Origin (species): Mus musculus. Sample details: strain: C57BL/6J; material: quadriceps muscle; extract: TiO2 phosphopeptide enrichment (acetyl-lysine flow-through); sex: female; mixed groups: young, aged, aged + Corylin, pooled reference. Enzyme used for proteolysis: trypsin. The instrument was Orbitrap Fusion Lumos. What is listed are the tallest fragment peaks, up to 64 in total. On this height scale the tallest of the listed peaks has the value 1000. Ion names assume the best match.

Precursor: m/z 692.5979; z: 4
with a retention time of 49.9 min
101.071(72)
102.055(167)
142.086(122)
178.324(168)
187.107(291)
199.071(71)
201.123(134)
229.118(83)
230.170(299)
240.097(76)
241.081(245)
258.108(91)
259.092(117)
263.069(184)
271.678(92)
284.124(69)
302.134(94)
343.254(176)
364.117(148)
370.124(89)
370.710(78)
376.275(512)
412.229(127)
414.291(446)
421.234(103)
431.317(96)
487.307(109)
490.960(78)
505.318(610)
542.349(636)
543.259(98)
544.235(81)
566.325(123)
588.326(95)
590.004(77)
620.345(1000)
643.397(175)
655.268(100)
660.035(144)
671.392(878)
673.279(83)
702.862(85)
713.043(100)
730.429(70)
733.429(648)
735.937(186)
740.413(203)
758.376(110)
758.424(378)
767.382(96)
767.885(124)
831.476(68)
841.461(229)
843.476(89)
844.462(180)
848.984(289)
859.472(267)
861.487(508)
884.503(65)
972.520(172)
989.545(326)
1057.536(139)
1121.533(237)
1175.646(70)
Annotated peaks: 376.275: y1+ | 505.318: y2+ | 620.345: y3+ | 733.429: y4+ | 861.487: y5+ | 989.545: y6+ | 343.254: b1+ | 414.291: b2+ | 542.349: b3+ | 671.392: b4+ | 758.424: b5+ | 859.472: b6+ | 1121.533: b8+ | 487.307: y2-H2O+ | 843.476: y5-H2O+ | 844.462: y5-NH3+ | 972.520: y6-NH3+ | 740.413: b5-H2O+ | 841.461: b6-H2O+ | 1057.536: b8-CH4SO+ | 643.397: a4+ | 730.429: a5+ | 831.476: a6+ | 201.123: int. VE-CO | 229.118: int. VE | 240.097: int. QE-H2O | 258.108: int. QE | 263.069: int. M[Oxidation]D | 364.117: int. TM[Oxidation]D | 101.071: imm Q | 102.055: imm E | 230.170: cleaved tag
Best hit: [TMT6plex]-LAQESTM[Oxidation]DVENDK[Lactyl]QQLDEK[TMT6plex] (prob. 70%)
Precursor neutral mass: 2766.362 Da